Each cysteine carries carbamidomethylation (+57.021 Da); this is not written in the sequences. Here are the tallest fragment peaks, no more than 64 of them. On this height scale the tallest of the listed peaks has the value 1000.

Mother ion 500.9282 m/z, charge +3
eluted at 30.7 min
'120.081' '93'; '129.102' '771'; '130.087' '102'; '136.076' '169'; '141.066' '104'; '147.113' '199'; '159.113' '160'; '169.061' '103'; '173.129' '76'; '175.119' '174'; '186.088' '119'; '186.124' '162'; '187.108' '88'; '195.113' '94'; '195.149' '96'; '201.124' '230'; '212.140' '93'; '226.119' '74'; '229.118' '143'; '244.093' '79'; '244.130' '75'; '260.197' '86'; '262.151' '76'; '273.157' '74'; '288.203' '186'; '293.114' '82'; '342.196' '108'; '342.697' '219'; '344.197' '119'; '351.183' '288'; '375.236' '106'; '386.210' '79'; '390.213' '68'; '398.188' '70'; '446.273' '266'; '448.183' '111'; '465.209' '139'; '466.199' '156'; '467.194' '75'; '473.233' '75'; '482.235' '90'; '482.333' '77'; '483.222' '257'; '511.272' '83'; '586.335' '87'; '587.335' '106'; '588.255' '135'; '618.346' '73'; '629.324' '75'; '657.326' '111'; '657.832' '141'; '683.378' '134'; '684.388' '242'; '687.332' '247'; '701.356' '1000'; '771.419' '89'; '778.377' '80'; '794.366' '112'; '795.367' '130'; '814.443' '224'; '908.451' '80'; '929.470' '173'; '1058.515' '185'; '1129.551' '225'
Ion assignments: 175.119 y1+; 262.151 y2+; 375.236 y3+; 446.273 y4+; 701.356 y7+; 351.183 y7++; 814.443 y8+; 929.470 y9+; 1058.515 y10+; 1129.551 y11+; 629.324 y12++; 657.832 y13++; 187.108 b2+; 244.130 b3+; 687.332 b7+; 226.119 b3-H2O+; 159.113 a2+; 273.157 int SGK
Best candidate: VSGKAEDIGT[Dehydrated]DALSR
ID confidence: 55%
Could also be: VSGKAEDIGTD[Dehydrated]ALSR 35%
Localization is not certain.
Protein's organism: Dicentrarchus labrax

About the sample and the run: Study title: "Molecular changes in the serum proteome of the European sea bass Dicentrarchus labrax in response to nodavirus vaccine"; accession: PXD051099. Sampled organism(s): Dicentrarchus labrax. Conditions of this sample: material: blood serum. The sample was digested using trypsin. The mass spectrometer was Orbitrap Exploris 480.